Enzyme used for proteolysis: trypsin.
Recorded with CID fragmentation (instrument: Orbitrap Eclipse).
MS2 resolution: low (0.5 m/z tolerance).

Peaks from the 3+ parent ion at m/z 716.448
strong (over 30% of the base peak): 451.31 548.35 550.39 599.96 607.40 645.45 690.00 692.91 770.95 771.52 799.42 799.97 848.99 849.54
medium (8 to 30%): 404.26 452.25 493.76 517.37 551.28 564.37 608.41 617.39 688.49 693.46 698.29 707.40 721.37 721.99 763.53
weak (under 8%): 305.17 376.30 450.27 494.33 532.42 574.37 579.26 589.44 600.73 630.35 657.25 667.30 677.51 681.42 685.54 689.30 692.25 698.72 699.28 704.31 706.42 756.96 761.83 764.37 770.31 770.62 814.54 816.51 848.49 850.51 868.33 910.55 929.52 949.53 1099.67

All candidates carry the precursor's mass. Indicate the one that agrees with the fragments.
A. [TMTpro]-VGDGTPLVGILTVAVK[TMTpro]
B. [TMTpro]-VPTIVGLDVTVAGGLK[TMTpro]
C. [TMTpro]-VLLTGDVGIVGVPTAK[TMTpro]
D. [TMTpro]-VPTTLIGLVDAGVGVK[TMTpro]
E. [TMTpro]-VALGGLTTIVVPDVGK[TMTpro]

Which one? D, [TMTpro]-VPTTLIGLVDAGVGVK[TMTpro]. Matched b and y ions per candidate: 4 for A, 8 for B, 4 for C, 10 for D and 6 for E.

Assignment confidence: firm
Annotated peaks:
848.99,b15 2+
451.31,y1
770.95,b13 2+
607.40,y3
550.39,y2
799.42,b14 2+
599.96,b9 2+
692.91,b11 2+
688.49,y4-H2O
721.37,b12 2+
404.26,b1
763.53,y5
493.76,b7 2+
452.25,y1 isotope
608.41,y3 isotope
551.28,y2 isotope
376.30,a1
706.42,y4
764.37,y5 isotope
949.53,y7
589.44,y3-H2O
929.52,b6
532.42,y2-H2O
689.30,y4-H2O isotope
1099.67,b8
574.37,a3